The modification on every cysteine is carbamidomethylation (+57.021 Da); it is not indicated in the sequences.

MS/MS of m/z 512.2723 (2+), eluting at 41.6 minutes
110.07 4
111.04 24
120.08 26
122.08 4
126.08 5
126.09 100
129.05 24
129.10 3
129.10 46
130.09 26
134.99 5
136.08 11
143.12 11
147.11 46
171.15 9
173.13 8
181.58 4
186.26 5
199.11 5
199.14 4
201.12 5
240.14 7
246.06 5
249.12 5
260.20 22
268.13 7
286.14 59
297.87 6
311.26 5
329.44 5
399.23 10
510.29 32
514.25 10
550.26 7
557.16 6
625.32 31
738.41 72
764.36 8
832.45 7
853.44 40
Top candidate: (+42.01)-KDLDSYLK (0.99)
PTMs: acetylation on the N-terminus
Monoisotopic mass: 1022.5284 Da
Precursor mass error: +1.6 ppm
Share of listed intensity explained: 59%
Protein match: CCR4-NOT transcription complex subunit 1 (CNOT1, A5YKK6)
Residues: 2178-2185
Taxon: Homo sapiens
Measured neutral mass: 1022.530 Da
Marked peaks: 147.11 (y1), 260.20 (y2), 510.29 (y4), 625.32 (y5), 738.41 (y6), 853.44 (y7), 286.14 (b2), 399.23 (b3), 514.25 (b4), 129.10 (y1-H2O), 130.09 (y1-NH3), 268.13 (b2-H2O), 143.12 (a1), 136.08 (imm(Y))

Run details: In terms of species, the sample is from Homo sapiens. Cleaved with trypsin. Fragmentation technique: HCD.